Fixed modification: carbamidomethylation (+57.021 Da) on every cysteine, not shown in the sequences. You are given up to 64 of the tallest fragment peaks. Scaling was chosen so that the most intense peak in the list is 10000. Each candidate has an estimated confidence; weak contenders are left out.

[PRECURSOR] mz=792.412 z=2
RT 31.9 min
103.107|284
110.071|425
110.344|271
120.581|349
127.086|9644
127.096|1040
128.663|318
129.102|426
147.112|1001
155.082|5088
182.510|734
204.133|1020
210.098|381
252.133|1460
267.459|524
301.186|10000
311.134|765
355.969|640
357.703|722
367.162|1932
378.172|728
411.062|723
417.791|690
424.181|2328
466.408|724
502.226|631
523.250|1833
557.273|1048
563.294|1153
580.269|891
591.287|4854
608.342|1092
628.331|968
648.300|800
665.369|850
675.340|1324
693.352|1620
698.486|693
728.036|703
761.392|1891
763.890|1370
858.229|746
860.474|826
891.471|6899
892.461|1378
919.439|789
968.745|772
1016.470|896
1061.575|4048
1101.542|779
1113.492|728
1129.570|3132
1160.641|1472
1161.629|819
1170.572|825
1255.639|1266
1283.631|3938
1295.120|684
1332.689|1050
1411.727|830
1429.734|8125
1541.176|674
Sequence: GPPGDVGLPGEHGIPGK
How sure: secure
Molecular formula: C70H110N20O22; Explained intensity: 72%; Neutral mass: 1582.809 Da
Peak annotations:
| m/z | ion |
|---|---|
| 147.11 | y1 |
| 204.13 | y2 |
| 301.19 | y3 |
| 608.34 | y6 |
| 891.47 | y9 |
| 1061.58 | y11 |
| 1160.64 | y12 |
| 1332.69 | y14 |
| 1429.73 | y15 |
| 763.89 | y16(2+) |
| 155.08 | b2 |
| 252.13 | b3 |
| 424.18 | b5 |
| 523.25 | b6 |
| 580.27 | b7 |
| 693.35 | b8 |
| 557.27 | b12(2+) |
| 1283.63 | b14 |
| 129.10 | y1-H2O |
| 1411.73 | y15-H2O |
| 675.34 | b8-H2O |
| 127.09 | a2 |
| 1255.64 | a14 |
| 367.16 | int(PPGD) |
| 591.29 | int(PGEHGI) |
| 110.07 | H immonium |

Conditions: The sample: run type: standard. The experiment used HCD for fragmentation. Origin: chemical peptide synthesis.